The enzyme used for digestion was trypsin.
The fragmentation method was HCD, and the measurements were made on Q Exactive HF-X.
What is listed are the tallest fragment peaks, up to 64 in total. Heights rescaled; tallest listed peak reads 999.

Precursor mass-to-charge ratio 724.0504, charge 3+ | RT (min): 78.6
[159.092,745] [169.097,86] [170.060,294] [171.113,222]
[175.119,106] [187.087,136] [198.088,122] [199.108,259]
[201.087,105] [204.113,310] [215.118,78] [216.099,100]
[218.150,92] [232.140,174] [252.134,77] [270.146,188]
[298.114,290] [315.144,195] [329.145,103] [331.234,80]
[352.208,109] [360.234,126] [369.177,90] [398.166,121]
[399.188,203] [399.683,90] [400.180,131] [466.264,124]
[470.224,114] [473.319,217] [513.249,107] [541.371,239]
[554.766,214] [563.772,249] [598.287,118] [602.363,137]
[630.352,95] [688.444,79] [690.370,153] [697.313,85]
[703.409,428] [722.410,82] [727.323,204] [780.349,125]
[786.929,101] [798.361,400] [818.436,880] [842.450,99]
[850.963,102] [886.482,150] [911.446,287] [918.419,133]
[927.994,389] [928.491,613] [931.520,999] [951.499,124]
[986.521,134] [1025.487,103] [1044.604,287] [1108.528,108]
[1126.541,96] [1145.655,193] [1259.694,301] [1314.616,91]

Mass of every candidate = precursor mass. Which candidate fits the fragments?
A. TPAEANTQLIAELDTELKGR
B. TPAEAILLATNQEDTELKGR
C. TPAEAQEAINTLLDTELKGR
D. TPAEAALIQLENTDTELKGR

Candidate C, TPAEAQEAINTLLDTELKGR.

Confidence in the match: 85%
Lower-ranked matches: PTAEAQEAINTLLDTELKGR, probability 10%
Ion assignments, taking the likeliest candidate: y1 175.119; y2 232.140; y3 360.234; y4 473.319; y5 602.363; y6 703.409; y6++ 352.208; y7 818.436; y8 931.520; y8++ 466.264; y9 1044.604; y10 1145.655; y11 1259.694; y11++ 630.352; y13++ 722.410; y14++ 786.929; y15++ 850.963; y16++ 886.482; y18++ 986.521; y19+++ 690.370; b2 199.108; b3 270.146; b4 399.188; b5 470.224; b6 598.287; b7 727.323; b8 798.361; b9 911.446; b10 1025.487; b11 1126.541; y15-NH3++ 842.450; b3-H2O 252.134; b8-H2O 780.349; b11-H2O 1108.528; a2 171.113; internal PA 169.097; internal NT-H2O 198.088; internal AE 201.087; internal NT 216.099; internal EAQ 329.145; internal PAEA 369.177; internal AEAQ 400.180